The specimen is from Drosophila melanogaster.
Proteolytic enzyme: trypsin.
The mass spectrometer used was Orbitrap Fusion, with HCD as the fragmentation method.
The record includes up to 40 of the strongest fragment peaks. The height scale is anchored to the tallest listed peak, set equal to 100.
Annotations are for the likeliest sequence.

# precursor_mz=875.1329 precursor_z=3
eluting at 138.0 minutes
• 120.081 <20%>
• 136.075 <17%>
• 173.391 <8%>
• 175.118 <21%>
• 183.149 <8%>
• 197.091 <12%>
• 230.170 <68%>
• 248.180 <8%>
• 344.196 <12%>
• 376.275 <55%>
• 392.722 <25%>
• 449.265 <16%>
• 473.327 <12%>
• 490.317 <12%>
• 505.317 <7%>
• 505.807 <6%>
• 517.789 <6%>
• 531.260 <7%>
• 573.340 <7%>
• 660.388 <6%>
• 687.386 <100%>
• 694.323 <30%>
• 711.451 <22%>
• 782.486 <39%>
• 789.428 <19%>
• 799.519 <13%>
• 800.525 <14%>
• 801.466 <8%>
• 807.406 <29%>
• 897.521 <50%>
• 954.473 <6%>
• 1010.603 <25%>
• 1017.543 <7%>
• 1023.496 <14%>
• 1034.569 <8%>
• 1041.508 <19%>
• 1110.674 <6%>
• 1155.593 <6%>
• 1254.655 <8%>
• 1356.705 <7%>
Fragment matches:
F immonium: 120.081
tag ion: 230.170
y1: 376.275
y2: 490.317
b3: 573.340
y4-CH4SO: 660.388
b4: 687.386
y5-CH4SO: 789.428
y12^2+: 807.406
b6: 897.521
b7: 1010.603
y7-CH4SO: 1017.543
Matches:
* (+229.16)-ETLNPLLVFTNADIESM(+15.99)NK(+229.16): 90%
PTMs: a TMT 6/10/11-plex tag on the N-terminus, oxidation on M17 and a TMT 6/10/11-plex tag on K19 | Error: -8.1 ppm | Backbone bonds with an ion: 6 of 18 | Protein match: RNA polymerase II subunit A C-terminal domain phosphatase (Fcp1, Q8MQY2) | Organism: Drosophila melanogaster